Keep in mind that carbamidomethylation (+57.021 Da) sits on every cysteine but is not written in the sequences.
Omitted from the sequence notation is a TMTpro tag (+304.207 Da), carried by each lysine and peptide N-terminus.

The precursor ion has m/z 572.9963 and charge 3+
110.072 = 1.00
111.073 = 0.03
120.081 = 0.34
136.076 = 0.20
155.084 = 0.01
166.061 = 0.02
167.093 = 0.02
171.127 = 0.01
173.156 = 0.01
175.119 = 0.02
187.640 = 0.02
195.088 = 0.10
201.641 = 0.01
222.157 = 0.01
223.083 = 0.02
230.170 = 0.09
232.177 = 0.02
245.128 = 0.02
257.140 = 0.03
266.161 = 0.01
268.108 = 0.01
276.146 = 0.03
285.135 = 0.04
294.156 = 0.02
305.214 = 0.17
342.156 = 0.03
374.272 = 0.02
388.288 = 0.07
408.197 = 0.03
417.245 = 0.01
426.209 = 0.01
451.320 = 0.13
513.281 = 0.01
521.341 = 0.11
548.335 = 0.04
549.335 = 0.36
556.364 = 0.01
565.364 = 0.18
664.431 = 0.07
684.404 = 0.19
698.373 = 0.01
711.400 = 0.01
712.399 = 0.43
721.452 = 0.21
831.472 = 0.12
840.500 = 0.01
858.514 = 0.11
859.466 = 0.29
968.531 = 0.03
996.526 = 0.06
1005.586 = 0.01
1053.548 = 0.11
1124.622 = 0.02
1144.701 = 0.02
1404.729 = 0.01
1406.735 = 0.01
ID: PFYFHGVNK [very strong, 99%]
Calculated monoisotopic mass: 1715.9645 Da; Matched intensity: 90%; Backbone bonds with an ion: 7 of 8; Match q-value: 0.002; Protein: Beta-glucuronidase (GUSB, P08236); Location: 342-350; Species: Homo sapiens
Fragment matches: immonium H at 110.072 | b3 at 712.399 | b2 at 549.335 | immonium F at 120.081 | b4 at 859.466 | y4 at 721.452 | immonium Y at 136.076 | a3 at 684.404 | y2 at 565.364 | tag ion at 305.214 | y1 at 451.320 | a4 at 831.472 | b6 at 1053.548 | y5 at 858.514 | a2 at 521.341 | HG internal at 195.088 | y3 at 664.431 | b5 at 996.526 | FH internal at 285.135 | y2-NH3 at 548.335 | FH-CO internal at 257.140 | a5 at 968.531 | FHG internal at 342.156 | immonium H isotope at 111.073 | HGVN internal at 408.197 | HG-CO internal at 167.093 | HGV internal at 294.156 | a1 at 374.272 | y6 at 1005.586

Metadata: This one is from Homo sapiens. The sample: strain: HepaRG. Proteins were digested with trypsin.